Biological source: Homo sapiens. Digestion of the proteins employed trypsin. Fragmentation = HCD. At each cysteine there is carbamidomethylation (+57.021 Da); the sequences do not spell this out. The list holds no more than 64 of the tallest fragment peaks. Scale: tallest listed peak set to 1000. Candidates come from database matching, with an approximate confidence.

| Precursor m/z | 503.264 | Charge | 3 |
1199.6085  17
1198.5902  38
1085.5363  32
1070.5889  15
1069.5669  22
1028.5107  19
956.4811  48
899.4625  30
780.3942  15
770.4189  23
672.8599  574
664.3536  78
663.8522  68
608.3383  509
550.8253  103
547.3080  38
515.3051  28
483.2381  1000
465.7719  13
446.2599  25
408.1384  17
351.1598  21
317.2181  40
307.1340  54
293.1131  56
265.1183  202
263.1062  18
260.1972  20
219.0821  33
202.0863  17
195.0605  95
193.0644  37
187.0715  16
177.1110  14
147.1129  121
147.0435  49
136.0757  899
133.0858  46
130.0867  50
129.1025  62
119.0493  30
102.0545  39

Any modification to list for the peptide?
No, nothing to report.

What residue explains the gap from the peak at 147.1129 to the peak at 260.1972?
The match is leucine or isoleucine (L/I): gap 113.0843, residue mass 113.0841.

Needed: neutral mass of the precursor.
First m/z − 1.00728, then × 3: 1506.770 Da.

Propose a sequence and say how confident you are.
YEDAVRNLTEGLK [0.99]

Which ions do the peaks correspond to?
102.0545: imm(E); 129.1025: y1-H2O+; 130.0867: y1-NH3+; 136.0757: imm(Y); 147.1129: y1+; 187.0715: DA internal; 260.1972: y2+; 265.1183: a2+; 293.1131: b2+; 317.2181: y3+; 408.1384: b3+; 446.2599: y4+; 465.7719: y8++; 515.3051: y9++; 547.3080: y5+; 550.8253: y10++; 608.3383: y11++; 663.8522: y12-H2O++; 664.3536: y12-H2O++ isotope; 672.8599: y12++

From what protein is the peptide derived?
Superkiller complex protein 3 (SKIC3, Q6PGP7), residues 288 to 300.

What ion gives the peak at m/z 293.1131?
m/z 293.1131 represents b2+, namely the first 2 residues (YE), charge 1+.